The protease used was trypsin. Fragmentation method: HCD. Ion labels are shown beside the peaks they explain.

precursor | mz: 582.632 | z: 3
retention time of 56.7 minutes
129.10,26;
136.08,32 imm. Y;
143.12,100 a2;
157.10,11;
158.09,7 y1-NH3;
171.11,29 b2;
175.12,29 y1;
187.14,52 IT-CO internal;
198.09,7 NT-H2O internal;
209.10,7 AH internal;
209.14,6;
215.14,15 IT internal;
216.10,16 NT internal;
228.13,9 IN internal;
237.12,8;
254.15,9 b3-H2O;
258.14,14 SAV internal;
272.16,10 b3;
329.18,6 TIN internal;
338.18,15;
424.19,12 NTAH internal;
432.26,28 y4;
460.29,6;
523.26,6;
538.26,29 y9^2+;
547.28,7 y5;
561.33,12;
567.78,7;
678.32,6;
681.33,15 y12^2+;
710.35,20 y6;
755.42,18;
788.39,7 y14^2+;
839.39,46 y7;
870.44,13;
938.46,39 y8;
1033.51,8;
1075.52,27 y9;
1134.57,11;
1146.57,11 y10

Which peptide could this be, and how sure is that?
{"GITINTAHVEYDSAVR": "secure, 99%"}
Apparently also in the isolation window: KYSQGNVSAVGVTYDGHTALTR, 4+, precursor 581.80. Ions: y4 460.29, y5 561.33, b6 678.32, y7 755.42, y8 870.44, y9 1033.51